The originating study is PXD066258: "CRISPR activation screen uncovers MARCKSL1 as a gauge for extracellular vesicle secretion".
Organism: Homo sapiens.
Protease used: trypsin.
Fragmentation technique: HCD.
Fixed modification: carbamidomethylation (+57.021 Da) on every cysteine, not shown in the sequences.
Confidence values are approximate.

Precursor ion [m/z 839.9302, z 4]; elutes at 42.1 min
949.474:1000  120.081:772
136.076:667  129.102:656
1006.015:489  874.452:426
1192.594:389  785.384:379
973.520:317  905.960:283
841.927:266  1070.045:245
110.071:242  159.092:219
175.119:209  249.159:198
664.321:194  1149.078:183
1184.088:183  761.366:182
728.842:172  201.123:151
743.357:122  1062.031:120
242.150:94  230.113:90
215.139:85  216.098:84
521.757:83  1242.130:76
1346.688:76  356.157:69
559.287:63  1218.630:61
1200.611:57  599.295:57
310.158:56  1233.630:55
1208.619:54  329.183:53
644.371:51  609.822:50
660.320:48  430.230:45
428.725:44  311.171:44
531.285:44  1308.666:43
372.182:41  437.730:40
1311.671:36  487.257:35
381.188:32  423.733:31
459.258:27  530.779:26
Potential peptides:
* KSDVTETLVSGTQLSQLIEGLDRGTEYNFR (confidence 99%)
Modified residues: none
Theoretical neutral mass: 3355.6896 Da
Backbone bonds with an ion: 18 of 29
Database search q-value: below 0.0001
Protein match: Neogenin (NEO1, Q92859)
Location: 679-708
Taxon: Homo sapiens
Observed mass: 3355.692 Da
Stretches of unproven order: K1-V4, T5-E6, G20-D22, R23-E26, Y27-F29
Assignments:
mz,ion
120.081,F immonium
136.076,Y immonium
175.119,y1
201.123,int(VT)
215.139,int(TL)
216.098,int(SQ)
230.113,int(TQ)
242.150,int(QL)
311.171,int(QLS-18)
329.183,int(QLS)
356.157,y5-17^2
372.182,b7-18^2
381.188,b7^2
428.725,b8-18^2
430.230,b4
437.730,b8^2
521.757,y8^2
530.779,b10^2
559.287,b11^2
599.295,y4
660.320,b6
664.321,y11^2
728.842,y12^2
743.357,b7-18
761.366,b7
785.384,y13^2
841.927,y14^2
874.452,b8
905.960,y15^2
949.474,y16^2
973.520,b9
1006.015,y17^2
1070.045,y18^2
1149.078,y20^2
1184.088,y21-17^2
1192.594,y21^2
1200.611,b12-18
1218.630,b12
1242.130,y22^2
1346.688,b13